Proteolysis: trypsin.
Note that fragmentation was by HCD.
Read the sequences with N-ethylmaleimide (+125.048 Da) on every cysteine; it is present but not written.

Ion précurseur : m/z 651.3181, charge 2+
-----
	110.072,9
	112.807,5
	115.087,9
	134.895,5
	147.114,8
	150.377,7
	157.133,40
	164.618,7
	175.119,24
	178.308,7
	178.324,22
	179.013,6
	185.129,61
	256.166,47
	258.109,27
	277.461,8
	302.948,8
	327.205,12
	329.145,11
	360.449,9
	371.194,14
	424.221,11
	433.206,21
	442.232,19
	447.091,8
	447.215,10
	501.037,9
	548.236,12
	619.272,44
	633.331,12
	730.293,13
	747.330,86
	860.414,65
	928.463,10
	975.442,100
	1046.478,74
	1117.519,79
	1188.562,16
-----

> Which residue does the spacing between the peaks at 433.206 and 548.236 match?
The two peaks differ by 115.030; this matches aspartate (D), residue mass 115.027.

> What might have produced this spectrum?
* LAAADIQADEER (firm, 99%)

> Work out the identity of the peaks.
* 157.133 = a2
* 175.119 = y1
* 185.129 = b2
* 256.166 = b3
* 258.109 = internal-AAD
* 327.205 = b4
* 329.145 = internal-AAAD
* 371.194 = internal-AADI
* 424.221 = b5-H2O
* 433.206 = y3
* 442.232 = b5
* 548.236 = y4
* 619.272 = y5
* 747.330 = y6
* 860.414 = y7
* 975.442 = y8
* 1046.478 = y9
* 1117.519 = y10
* 1188.562 = y11

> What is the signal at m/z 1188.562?
The signal at m/z 1188.562 is annotated y11: the last 11 residues (AAADIQADEER), charge 1+.